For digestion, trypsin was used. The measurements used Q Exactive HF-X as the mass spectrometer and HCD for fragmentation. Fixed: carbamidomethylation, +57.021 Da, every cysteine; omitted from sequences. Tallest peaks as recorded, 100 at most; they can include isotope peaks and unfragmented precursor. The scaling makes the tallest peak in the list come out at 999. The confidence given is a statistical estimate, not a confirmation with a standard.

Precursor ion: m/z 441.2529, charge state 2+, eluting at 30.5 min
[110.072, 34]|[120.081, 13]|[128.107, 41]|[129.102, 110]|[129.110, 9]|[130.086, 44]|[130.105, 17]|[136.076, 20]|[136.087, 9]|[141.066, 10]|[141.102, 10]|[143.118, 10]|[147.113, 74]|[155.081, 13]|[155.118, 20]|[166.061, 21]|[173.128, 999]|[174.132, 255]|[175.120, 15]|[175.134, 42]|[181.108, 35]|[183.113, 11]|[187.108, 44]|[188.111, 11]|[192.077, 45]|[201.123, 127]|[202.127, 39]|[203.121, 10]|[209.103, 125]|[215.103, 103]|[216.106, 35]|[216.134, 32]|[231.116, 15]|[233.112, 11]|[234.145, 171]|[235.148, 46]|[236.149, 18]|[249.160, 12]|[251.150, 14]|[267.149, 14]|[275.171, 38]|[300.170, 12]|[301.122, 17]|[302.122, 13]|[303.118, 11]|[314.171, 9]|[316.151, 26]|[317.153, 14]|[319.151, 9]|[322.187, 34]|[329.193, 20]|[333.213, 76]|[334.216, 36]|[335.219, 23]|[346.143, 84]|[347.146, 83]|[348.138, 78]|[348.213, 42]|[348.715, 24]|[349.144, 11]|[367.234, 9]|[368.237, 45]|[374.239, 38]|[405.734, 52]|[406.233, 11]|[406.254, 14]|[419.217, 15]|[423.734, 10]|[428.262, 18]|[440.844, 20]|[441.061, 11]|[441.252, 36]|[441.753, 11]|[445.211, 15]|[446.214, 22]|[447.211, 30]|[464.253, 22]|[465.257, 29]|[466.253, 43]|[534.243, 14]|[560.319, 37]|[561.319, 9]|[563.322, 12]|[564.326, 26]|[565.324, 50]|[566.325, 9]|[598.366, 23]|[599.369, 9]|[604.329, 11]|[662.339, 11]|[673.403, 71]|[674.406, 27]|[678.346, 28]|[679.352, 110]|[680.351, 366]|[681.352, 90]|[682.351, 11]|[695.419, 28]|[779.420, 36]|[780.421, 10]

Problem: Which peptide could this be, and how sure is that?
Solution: AHLWVGAK
Match probability: 99%
Lower-ranked matches: nothing close

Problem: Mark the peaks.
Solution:
y1+ 147.113
y3+ 275.171
y4+ 374.239
y5+ 560.319
y6+ 673.403
y7++ 405.734
b2+ 209.103
b3+ 322.187
y1-H2O+ 129.102
y1-NH3+ 130.086
y2-NH3+ 201.123
a2+ 181.108
prec++ 441.252
imm. H 110.072
y1-H2O+ isotope 130.105
y2-NH3+ isotope 202.127
y7++ isotope 406.233
prec++ isotope 441.753
y5+ isotope 561.319
y6+ isotope 674.406

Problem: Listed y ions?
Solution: y1, y3, y4, y5, y6 and y7.

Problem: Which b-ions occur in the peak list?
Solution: b2 and b3.